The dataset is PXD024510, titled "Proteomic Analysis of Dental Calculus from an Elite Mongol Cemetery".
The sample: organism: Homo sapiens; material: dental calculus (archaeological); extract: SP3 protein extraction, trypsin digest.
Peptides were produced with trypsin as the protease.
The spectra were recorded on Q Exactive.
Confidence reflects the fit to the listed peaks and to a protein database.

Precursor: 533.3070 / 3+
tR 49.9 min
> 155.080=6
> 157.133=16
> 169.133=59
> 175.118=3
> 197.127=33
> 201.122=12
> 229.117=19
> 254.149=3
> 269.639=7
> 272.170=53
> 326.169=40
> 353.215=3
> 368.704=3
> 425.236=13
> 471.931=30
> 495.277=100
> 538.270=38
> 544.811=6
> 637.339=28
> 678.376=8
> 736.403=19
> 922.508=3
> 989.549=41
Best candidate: LAPVEVPGVVVHEPR
Assignment confidence: very strong, 99%
Mods: none
Molecular formula: C73H120N20O20
Theoretical neutral mass: 1596.8988 Da
Matched intensity: 98%
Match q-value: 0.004
Precursor neutral mass: 1596.899 Da
Order not shown by the fragments: L1-A2, P3-E5, P7-V9, H12-E13
Explained peaks: int(PG) (155.080), a2 (157.133), int(PV-CO) (169.133), y1 (175.118), int(PV) (197.127), int(VE-CO) (201.122), int(VE) (229.117), int(VPG) (254.149), y4^2+ (269.639), y2 (272.170), int(PVE) (326.169), int(VPGV) (353.215), y6^2+ (368.704), int(PVEV) (425.236), y13^3+ (471.931), y9^2+ (495.277), y4 (538.270), y10^2+ (544.811), y5 (637.339), y6 (736.403), y9 (989.549)